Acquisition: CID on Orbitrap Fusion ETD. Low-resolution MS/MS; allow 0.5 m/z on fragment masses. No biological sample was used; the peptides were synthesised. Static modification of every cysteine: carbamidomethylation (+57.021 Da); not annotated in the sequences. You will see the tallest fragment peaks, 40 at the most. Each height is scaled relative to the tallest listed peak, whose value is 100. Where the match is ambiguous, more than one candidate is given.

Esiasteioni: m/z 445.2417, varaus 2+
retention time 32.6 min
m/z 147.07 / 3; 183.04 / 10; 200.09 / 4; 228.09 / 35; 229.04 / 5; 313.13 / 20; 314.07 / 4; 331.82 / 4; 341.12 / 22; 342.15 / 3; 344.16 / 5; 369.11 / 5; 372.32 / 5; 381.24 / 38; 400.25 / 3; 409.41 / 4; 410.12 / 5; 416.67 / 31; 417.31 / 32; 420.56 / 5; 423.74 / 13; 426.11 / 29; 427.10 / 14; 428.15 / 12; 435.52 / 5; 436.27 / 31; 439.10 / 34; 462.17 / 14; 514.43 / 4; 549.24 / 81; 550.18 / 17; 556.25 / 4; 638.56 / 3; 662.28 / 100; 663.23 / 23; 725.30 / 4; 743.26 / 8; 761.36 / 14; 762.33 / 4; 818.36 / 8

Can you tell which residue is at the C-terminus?
Lysine, symbol K.

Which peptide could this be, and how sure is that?
- AGVLSWEK (99%)

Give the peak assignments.
662.28 y5, 549.24 y4, 381.24 y6++, 228.09 b3, 436.27 prec-H2O++, 663.23 y5 M+1, 341.12 b4, 313.13 a4, 550.18 y4 M+1, 761.36 y6, 462.17 y3, 743.26 b7, 818.36 y7, 200.09 a3, 331.82 y5++, 725.30 b7-H2O, 762.33 y6 M+1, 147.07 y1, 400.25 a5

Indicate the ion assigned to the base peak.
Assignment for m/z 662.28: y5, i.e. the last 5 residues (LSWEK), charge 1+.